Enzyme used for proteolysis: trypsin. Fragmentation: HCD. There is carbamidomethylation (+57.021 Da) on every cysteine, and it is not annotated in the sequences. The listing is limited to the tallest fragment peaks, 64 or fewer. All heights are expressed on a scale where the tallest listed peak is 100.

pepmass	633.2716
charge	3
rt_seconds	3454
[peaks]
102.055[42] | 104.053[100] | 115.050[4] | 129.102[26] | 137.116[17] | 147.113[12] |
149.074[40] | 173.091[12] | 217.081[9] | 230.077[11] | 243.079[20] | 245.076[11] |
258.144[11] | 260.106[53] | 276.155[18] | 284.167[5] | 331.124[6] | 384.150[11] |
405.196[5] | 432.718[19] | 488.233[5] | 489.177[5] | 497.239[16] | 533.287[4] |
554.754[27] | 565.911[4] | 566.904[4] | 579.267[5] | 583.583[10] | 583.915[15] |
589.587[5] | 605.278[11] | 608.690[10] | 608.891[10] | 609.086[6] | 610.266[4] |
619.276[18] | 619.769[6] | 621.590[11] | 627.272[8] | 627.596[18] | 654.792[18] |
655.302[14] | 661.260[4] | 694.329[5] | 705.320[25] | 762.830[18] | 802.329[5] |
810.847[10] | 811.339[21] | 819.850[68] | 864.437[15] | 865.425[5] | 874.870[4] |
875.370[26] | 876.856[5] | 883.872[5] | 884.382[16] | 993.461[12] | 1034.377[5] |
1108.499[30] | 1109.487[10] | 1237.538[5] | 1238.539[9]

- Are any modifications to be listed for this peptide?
  Modified: yes (deamidation on N8).

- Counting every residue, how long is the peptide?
  The peptide has 16 residues.

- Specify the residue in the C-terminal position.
  That is lysine (K).

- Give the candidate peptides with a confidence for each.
  MQNDTAEN[Deamidated]ETTEKEEK (confident, 99%)

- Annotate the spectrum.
  102.055 = imm(E), 104.053 = imm(M), 129.102 = y1-H2O, 147.113 = y1, 173.091 = int(TA), 217.081 = int(DT), 230.077 = int(ND), 243.079 = b2-NH3, 245.076 = int(EN[Deamidated]), 258.144 = y2-H2O, 260.106 = b2, 276.155 = y2, 331.124 = int(NDT), 405.196 = y3, 432.718 = y7 2+, 488.233 = y8-H2O 2+, 489.177 = b4, 497.239 = y8 2+, 533.287 = y4, 554.754 = y9 2+, 589.587 = y15 3+, 610.266 = y10-H2O 2+, 619.276 = y10 2+, 627.272 = p-H2O 3+, 627.596 = p-NH3 3+, 654.792 = y11 2+, 661.260 = b6, 705.320 = y12 2+, 762.830 = y13 2+, 810.847 = y14-H2O 2+, 811.339 = y14-NH3 2+, 819.850 = y14 2+, 864.437 = y7, 874.870 = y15-H2O 2+, 875.370 = y15-NH3 2+, 883.872 = y15 2+, 993.461 = y8, 1034.377 = b9, 1108.499 = y9, 1237.538 = y10